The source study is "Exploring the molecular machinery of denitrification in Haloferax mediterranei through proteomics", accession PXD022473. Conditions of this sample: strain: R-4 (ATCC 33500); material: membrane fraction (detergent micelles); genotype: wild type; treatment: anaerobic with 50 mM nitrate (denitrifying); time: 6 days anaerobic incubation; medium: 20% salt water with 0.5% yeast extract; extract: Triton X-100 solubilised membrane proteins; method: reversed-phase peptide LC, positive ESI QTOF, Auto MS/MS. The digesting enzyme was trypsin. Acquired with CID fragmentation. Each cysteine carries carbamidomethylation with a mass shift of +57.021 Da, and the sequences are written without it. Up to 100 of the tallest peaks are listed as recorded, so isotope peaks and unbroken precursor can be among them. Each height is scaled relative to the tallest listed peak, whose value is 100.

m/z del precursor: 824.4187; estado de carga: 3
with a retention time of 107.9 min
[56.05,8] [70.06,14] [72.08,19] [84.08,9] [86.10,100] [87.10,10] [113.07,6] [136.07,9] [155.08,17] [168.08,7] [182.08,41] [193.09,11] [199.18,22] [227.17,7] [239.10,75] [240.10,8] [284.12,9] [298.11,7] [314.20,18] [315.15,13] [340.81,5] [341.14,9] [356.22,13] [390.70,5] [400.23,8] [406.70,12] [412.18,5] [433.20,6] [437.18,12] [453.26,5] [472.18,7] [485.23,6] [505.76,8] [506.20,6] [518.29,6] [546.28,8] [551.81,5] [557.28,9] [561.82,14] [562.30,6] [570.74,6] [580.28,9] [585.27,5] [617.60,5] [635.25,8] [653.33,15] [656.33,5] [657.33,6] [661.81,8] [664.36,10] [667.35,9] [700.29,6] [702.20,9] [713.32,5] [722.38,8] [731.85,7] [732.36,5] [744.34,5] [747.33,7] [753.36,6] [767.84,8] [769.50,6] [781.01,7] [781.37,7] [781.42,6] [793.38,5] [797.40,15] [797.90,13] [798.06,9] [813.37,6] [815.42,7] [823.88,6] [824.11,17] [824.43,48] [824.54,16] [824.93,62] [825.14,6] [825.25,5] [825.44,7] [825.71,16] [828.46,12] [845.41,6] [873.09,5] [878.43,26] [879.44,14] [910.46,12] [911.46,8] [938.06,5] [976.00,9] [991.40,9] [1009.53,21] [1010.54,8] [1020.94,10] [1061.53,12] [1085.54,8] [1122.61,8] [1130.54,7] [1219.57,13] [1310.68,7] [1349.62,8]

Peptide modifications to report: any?
Modifications to report: none.

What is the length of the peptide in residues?
Number of residues: 22.

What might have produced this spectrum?
LLSSYWQPGEGMLVEKPFGIGY
Confidence: 99%

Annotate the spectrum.
86.10 L/I immonium, 239.10 y_2, 182.08 y_1, 878.43 b_7, 199.18 a_2, 1009.53 y_9, 72.08 V immonium, 314.20 b_3, 155.08 int(PG), 653.33 y_6, 797.40 y_15(2+), 879.44 b_7 M+1, 561.82 y_10(2+), 70.06 P immonium, 797.90 y_15(2+) M+1, 910.46 y_8, 87.10 L/I immonium M+1, 84.08 K-17 immonium, 341.14 int(PGEG), 284.12 int(PGE), 136.07 Y immonium, 911.46 y_8 M+1, 1349.62 b_12, 1122.61 y_10, 546.28 b_5-18, 1010.54 y_9 M+1, 227.17 b_2, 1310.68 y_12, 472.18 int(PGEGM), 781.42 y_7, 412.18 int(QPGE)

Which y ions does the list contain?
y1, y2, y6, y7, y8, y9, y10, y12 and y15.